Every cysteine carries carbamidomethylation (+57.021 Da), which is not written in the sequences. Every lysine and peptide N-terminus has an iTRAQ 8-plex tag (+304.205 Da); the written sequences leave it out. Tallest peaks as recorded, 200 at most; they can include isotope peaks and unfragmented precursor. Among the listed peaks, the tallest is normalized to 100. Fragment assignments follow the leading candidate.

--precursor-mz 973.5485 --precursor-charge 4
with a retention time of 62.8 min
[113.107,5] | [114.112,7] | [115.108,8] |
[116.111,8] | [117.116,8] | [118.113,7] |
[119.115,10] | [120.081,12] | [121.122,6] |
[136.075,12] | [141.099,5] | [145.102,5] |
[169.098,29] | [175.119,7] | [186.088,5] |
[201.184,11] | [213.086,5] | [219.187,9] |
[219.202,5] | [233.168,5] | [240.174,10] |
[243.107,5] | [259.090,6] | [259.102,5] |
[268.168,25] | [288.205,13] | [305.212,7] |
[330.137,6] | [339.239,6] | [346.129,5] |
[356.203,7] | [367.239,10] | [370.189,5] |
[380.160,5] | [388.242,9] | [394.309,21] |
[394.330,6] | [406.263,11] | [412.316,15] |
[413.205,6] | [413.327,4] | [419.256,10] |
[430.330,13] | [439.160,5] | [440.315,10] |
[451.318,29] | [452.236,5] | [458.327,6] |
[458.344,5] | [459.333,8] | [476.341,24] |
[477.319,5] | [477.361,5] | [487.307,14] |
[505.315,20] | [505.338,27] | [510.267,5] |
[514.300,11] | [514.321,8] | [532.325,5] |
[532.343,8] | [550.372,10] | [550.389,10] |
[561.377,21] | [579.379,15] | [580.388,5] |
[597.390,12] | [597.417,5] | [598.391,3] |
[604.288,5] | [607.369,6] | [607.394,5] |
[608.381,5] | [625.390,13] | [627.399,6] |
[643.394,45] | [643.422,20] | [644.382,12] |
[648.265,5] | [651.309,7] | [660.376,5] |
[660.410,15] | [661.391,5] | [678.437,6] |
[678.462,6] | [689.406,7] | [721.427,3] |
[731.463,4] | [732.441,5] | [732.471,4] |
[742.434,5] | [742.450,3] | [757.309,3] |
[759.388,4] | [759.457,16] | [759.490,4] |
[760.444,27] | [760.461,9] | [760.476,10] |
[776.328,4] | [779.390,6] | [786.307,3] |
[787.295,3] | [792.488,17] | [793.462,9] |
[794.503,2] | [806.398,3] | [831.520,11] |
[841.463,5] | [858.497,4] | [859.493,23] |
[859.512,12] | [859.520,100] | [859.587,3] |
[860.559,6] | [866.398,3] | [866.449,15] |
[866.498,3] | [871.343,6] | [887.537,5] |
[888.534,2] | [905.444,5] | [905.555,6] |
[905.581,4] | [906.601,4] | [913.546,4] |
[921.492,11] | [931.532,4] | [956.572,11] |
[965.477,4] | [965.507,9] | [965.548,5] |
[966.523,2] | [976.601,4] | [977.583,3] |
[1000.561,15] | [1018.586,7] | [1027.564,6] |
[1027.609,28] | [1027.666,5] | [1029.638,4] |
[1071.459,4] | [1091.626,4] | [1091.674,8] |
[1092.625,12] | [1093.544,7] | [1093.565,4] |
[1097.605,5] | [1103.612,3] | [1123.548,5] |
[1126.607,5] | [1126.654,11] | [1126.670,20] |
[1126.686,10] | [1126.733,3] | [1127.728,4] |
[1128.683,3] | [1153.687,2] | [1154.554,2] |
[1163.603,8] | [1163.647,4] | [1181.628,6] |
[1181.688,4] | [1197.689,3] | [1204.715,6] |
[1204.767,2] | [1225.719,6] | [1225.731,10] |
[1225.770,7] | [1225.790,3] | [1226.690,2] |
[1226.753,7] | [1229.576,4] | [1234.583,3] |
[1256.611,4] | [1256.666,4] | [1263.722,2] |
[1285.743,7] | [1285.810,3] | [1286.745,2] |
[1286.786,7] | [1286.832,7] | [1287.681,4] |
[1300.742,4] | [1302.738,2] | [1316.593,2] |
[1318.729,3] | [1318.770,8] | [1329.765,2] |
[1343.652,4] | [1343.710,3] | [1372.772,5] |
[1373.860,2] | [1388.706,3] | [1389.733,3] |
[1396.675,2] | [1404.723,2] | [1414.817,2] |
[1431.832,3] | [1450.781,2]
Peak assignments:
| m/z | ion |
|---|---|
| 451.318 | y(1) |
| 550.389 | y(2) |
| 678.437 | y(3) |
| 792.488 | y(4) |
| 905.555 | y(5) |
| 976.601 | y(6) |
| 866.498 | y(13)++ |
| 406.263 | b(1) |
| 505.338 | b(2) |
| 689.406 | b(4) |
| 760.444 | b(5) |
| 859.520 | b(6) |
| 956.572 | b(7) |
| 1027.609 | b(8) |
| 1126.670 | b(9) |
| 1225.731 | b(10) |
| 388.242 | y(4)-NH3++ |
| 1300.742 | y(9)-NH3 |
| 793.462 | y(12)-NH3++ |
| 742.434 | b(5)-H2O |
| 831.520 | a(6) |
| 243.107 | int. GGQ |
| 514.300 | int. PAVVF |
| 305.212 | tag ion |
| 113.107 | reporter ion |
| 114.112 | reporter ion |
| 115.108 | reporter ion |
| 116.111 | reporter ion |
| 117.116 | reporter ion |
| 118.113 | reporter ion |
| 119.115 | reporter ion |
| 121.122 | reporter ion |
Call: TVPSAVPAVVFLSGGQSEEEATLNLNAINQVK, probable
Precursor error: +10.2 ppm
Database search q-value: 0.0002
Neutral mass: 3890.165 Da
Probable co-eluting peptide: NLQVTASYPDGQSYQVSYNVDLR [z=3] - y(1) 175.119, y(2) 288.205, b(2) 532.343, y(8) 965.507, b(7) 1018.586, y(9) 1093.565, y(11) 1343.652

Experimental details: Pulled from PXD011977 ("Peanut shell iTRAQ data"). Sample source (organism): Arachis hypogaea. Experimental condition: run type: fraction series; material: shell; extract: high-pH reversed-phase peptide fraction; itraq channels: mixed treatment conditions. The peptides result from digestion with trypsin. The experiment used TripleTOF 5600 as its mass spectrometer.